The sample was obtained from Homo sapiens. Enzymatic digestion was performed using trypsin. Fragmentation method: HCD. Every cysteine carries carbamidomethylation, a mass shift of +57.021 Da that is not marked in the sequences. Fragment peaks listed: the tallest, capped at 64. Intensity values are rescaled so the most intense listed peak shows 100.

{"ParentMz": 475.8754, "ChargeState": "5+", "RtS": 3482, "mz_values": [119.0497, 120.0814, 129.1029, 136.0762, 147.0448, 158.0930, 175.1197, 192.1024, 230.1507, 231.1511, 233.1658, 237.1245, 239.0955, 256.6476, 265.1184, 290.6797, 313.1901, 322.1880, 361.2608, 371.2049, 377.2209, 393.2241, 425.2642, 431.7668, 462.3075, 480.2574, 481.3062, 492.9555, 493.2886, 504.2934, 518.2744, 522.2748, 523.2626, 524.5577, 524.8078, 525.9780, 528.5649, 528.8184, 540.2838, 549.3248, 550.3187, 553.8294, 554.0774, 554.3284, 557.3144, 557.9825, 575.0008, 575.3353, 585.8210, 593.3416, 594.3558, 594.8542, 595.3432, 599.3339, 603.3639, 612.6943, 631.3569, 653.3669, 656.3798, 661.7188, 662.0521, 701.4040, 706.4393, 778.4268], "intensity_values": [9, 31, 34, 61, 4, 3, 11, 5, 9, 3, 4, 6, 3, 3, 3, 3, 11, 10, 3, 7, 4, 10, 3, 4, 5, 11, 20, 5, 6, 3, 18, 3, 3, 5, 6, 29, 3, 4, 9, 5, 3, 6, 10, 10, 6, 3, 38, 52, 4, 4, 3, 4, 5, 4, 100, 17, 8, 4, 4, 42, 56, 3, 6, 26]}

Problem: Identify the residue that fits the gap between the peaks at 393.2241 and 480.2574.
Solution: Gap 87.0333: serine (S), residue mass 87.0320.

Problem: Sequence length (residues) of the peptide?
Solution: The peptide is 19 residues long.

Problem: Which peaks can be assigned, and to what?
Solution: 175.1197 (y1+ +R); 322.1880 (y2+ +F); 393.2241 (y3+ +A); 480.2574 (y4+ +S); 593.3416 (y5+ +I); 431.7668 (y7++ +RL); 481.3062 (y8++ +V); 603.3639 (y10++ +PF); 492.9555 (y12+++ +RD); 525.9780 (y13+++ +V); 575.0008 (y14+++ +F); 612.6943 (y15+++ +L); 265.1184 (b2+ +YT); 540.2838 (b4+ +KF); 653.3669 (b5+ +L); 585.8210 (b9++); 557.3144 (b13+++); 661.7188 (b16+++ +LIS); 158.0930 (y1-NH3+); 575.3353 (y5-H2O+); 594.3558 (y10-H2O++); 594.8542 (y10-NH3++); 522.2748 (b4-H2O+); 523.2626 (b4-NH3+); 237.1245 (a2+); 230.1507 (TK internal); 371.2049 (VRD internal); 377.2209 (TKF internal); 518.2744 (FVRD internal); 120.0814 (imm F); 136.0762 (imm Y); 493.2886 (y12+++ M+1); 662.0521 (b16+++ M+1)

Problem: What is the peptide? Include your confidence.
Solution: {"YTKFLFVRDPFVRLISAFR": "high, 99%"}

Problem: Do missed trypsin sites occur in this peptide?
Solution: 3, after K3, R8 and R13.

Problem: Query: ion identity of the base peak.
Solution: The signal at m/z 603.3639 corresponds to y10++, namely the last 10 residues (PFVRLISAFR), charge 2+.

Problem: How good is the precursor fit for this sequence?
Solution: The calculated m/z equals 475.8736; accordingly, the error equals +3.9 ppm.

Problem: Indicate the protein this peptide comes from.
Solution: Carbohydrate sulfotransferase 12 (CHST12, Q9NRB3), residues 238 to 256.